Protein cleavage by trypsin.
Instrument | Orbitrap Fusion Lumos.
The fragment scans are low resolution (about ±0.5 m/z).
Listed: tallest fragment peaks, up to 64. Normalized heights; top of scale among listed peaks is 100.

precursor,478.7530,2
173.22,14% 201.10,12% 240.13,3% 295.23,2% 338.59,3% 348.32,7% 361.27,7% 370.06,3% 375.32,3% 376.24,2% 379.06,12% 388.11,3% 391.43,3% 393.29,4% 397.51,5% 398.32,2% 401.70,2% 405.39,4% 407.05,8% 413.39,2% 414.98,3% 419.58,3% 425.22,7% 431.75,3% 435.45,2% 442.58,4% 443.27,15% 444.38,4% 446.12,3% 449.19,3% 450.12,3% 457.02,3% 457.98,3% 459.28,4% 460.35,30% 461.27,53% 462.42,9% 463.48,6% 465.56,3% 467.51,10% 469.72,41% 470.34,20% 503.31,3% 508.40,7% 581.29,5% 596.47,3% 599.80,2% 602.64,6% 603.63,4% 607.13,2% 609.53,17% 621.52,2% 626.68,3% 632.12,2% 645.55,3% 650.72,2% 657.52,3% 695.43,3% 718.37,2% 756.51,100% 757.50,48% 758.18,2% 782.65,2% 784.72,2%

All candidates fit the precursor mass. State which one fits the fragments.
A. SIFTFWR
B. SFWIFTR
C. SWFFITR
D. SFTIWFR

Chosen: A (SIFTFWR). Matched b and y fragment ions: 11 for A, 3 for B, 2 for C and 6 for D.

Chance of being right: 99%
Identified fragments:
m/z 173.22: a(2)
m/z 201.10: b(2)
m/z 348.32: b(3)
m/z 361.27: y(2)
m/z 379.06: y(5)^2
m/z 469.72: p-18^2
m/z 508.40: y(3)
m/z 596.47: b(5)
m/z 609.53: y(4)
m/z 756.51: y(5)
m/z 757.50: y(5) 13C